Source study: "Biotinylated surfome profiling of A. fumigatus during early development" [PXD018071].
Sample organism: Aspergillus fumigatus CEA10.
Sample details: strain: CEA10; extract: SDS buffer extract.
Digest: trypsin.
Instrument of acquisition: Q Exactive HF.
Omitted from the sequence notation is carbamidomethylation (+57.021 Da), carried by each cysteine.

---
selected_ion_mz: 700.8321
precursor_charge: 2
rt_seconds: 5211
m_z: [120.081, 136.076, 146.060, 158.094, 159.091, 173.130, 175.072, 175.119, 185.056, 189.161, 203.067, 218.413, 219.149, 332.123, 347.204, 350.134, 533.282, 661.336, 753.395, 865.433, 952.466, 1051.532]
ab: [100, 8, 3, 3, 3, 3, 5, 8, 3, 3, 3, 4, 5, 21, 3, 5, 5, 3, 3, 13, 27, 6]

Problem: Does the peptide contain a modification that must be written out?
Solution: The answer is no.

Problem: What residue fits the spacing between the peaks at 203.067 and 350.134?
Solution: The residue mass of phenylalanine (F) is 147.068, which matches the gap of 147.067.

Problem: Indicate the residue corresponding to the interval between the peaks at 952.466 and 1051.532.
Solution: Difference 99.066, in line with valine (V) (residue mass 99.068).

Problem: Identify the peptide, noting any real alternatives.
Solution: DSFVSGFQWATR
Reliability: 99%

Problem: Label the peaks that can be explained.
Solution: {"immonium F": 120.081, "y1-NH3+": 158.094, "immonium W": 159.091, "a2+": 175.072, "y1+": 175.119, "b2-H2O+": 185.056, "b2+": 203.067, "b3-H2O+": 332.123, "y3+": 347.204, "b3+": 350.134, "y4+": 533.282, "y5+": 661.336, "y7+": 865.433, "y8+": 952.466, "y9+": 1051.532}